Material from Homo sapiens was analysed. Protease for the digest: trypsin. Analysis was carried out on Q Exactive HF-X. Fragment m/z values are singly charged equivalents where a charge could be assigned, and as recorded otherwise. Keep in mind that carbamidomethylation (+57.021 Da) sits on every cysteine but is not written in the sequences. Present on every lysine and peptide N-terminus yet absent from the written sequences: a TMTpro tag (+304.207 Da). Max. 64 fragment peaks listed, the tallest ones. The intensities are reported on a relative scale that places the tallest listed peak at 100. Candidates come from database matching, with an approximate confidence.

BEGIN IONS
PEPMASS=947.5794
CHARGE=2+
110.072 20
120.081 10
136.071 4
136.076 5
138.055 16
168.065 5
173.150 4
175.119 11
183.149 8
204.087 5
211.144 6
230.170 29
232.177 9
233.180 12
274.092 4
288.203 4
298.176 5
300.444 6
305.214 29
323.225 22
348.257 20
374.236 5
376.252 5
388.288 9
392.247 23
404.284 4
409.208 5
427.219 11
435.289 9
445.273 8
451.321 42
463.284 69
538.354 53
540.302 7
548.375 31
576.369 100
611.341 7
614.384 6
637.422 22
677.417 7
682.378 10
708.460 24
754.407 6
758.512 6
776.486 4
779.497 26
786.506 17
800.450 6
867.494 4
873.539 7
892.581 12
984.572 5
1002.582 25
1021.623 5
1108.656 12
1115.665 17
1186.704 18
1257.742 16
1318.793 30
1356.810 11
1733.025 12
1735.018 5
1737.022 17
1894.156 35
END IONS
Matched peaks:
451.321 → y1
538.354 → y2
637.422 → y3
708.460 → y4
779.497 → y5
892.581 → y6
1021.623 → y7
1108.656 → y8
1318.793 → y10
392.247 → b1
463.284 → b2
576.369 → b3
786.506 → b5
873.539 → b6
1002.582 → b7
1115.665 → b8
1186.704 → b9
1257.742 → b10
1356.810 → b11
445.273 → b2-H2O
984.572 → b7-H2O
435.289 → a2
548.375 → a3
758.512 → a5
1894.156 → prec
183.149 → internal LP-CO
211.144 → internal LP
298.176 → internal PIS
427.219 → internal PISE
540.302 → internal PISEI
611.341 → internal PISEIA
305.214 → intact tag
Peptide: SALPISEIAAVSK (very strong, 99%)
Formula: C73[13C]14H150N16[15N]4O25; Calculated mass: 1893.1432 Da; Cleavages seen: 11 of 12; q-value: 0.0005; Source protein: Trifunctional enzyme subunit alpha, mitochondrial (HADHA, P40939); Location: 477-489